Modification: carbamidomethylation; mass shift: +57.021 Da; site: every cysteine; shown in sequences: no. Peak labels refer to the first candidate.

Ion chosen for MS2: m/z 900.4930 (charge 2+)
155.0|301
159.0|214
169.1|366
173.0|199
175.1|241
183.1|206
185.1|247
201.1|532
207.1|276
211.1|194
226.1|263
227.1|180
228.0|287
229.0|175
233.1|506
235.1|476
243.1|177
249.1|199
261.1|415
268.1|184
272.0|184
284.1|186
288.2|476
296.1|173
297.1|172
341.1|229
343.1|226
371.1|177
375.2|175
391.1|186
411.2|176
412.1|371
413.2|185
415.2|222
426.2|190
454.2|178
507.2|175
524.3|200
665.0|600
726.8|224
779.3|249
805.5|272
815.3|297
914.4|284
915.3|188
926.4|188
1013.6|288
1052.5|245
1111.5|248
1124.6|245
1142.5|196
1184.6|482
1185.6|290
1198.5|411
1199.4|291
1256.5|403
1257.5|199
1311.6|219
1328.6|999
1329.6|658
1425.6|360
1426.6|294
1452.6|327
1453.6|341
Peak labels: none
Plausible peptides: none found
Neutral mass: 1798.971 Da

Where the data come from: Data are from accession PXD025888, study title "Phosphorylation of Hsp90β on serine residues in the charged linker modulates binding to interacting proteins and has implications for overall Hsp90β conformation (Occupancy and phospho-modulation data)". The specimen is from Homo sapiens. Instrument for these spectra: Orbitrap Fusion. MS2 resolution: low (0.5 m/z tolerance).